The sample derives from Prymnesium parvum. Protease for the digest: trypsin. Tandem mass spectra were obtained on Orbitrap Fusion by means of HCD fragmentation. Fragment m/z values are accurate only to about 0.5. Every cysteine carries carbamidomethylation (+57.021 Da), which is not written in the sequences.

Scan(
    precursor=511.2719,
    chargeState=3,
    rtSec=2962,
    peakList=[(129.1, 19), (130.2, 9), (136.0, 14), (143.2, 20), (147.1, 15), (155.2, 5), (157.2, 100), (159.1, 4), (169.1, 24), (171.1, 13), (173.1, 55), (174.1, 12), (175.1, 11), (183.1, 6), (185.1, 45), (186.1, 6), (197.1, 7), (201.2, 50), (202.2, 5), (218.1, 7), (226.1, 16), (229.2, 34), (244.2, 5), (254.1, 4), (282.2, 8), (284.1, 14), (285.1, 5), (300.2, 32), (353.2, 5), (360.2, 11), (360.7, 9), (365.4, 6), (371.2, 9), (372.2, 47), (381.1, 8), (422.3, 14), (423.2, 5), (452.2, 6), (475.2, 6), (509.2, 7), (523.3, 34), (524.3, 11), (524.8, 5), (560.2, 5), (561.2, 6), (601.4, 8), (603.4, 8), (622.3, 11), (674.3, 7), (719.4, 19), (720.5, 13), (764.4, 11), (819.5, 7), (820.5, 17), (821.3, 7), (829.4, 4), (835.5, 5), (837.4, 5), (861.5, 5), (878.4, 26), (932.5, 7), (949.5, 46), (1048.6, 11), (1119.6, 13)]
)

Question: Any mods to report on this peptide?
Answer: No, none.

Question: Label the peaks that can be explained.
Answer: 129.1 is y1-H2O | 136.0 is imm(Y) | 147.1 is y1 | 157.2 is a2 | 185.1 is b2 | 244.2 is y4 2+ | 284.1 is b3 | 372.2 is y3 | 475.2 is y8 2+ | 523.3 is b10 2+ | 524.8 is y9 2+ | 601.4 is y5 | 674.3 is y12 2+ | 764.4 is y6 | 878.4 is y7 | 932.5 is y8-NH3 | 949.5 is y8 | 1048.6 is y9 | 1119.6 is y10

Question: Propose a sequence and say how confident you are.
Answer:
1. AIVEAVANYNDPKK (99%)

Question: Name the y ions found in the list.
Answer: y1, y3, y4, y5, y6, y7, y8, y9, y10 and y12.

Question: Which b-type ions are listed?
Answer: b2, b3 and b10.

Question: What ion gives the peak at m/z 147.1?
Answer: The peak at m/z 147.1 is assigned to y1, which represents the last residue (K), charge 1+.